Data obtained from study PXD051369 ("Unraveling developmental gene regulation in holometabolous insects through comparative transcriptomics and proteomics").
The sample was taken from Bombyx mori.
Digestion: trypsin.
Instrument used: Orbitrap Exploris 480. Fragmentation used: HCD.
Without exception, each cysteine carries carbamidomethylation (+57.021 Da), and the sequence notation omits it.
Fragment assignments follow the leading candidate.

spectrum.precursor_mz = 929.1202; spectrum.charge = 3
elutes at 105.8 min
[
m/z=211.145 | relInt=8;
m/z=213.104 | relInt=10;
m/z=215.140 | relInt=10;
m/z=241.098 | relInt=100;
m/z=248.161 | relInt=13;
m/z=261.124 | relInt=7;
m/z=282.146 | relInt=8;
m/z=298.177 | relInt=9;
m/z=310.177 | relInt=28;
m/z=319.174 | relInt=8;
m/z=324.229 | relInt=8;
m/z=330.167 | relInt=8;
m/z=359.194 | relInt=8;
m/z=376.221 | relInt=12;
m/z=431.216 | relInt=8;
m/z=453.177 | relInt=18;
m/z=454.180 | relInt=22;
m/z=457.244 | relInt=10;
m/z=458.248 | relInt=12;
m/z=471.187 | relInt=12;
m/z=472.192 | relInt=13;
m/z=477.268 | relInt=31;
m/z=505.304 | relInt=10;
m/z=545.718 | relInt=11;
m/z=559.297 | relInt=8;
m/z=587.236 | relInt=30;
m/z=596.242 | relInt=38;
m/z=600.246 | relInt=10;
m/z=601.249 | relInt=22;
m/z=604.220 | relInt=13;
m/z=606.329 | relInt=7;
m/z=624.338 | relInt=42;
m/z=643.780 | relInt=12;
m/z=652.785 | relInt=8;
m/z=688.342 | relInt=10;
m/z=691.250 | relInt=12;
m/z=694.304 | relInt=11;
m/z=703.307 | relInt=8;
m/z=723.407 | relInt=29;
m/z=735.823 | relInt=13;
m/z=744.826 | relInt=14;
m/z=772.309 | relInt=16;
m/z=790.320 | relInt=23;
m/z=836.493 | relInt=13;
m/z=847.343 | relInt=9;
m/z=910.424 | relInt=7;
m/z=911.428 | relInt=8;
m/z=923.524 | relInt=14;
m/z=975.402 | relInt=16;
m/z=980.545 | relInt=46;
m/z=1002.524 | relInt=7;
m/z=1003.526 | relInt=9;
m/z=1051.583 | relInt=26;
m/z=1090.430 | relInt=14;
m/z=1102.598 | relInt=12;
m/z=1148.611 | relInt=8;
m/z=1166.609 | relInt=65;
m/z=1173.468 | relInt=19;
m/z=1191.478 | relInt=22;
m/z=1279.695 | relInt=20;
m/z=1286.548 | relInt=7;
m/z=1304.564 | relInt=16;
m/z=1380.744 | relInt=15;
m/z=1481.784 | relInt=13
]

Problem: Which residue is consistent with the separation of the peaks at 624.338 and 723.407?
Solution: Measured gap 99.069 versus residue mass 99.068: a match to valine (V).

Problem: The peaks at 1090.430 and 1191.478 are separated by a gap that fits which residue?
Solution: A difference of 101.048 is observed; it matches threonine (T), residue mass 101.048.

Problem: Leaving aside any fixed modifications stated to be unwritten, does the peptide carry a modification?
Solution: Yes; oxidation on M3.

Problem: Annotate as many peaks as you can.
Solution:
248.161  y2 +TK
376.221  y3 +Q
477.268  y4 +T
624.338  y5 +F
723.407  y6 +V
836.493  y7 +L
923.524  y8 +S
980.545  y9 +G
1051.583  y10 +A
1166.609  y11 +D
1279.695  y12 +I
1380.744  y13 +T
1481.784  y14 +T
604.220  b5
691.250  b6 +S
790.320  b7 +V
847.343  b8 +G
975.402  b9 +Q
1090.430  b10 +D
545.718  b10^2
1191.478  b11 +T
596.242  b11^2
1304.564  b12 +L
652.785  b12^2
703.307  b13^2 +T
359.194  y3-NH3
606.329  y5-H2O
772.309  b7-H2O
1173.468  b11-H2O
587.236  b11-H2O^2
1286.548  b12-H2O
643.780  b12-H2O^2
694.304  b13-H2O^2
744.826  b14-H2O^2
215.140  int. TL
330.167  int. DTL
431.216  int. DTLT

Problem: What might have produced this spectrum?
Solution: {"DGM[+15.9949]HFSVGQDTLTTIDAGSLVFTQTK": "99%"}

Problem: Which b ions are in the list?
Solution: b5, b6, b7, b8, b9, b10, b11, b12 and b13.

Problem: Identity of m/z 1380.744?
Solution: The identity of the m/z 1380.744 peak is y13: the last 13 residues (TIDAGSLVFTQTK), charge 1+.

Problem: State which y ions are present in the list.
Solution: y2, y3, y4, y5, y6, y7, y8, y9, y10, y11, y12, y13 and y14.

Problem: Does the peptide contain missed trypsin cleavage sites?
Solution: No, none.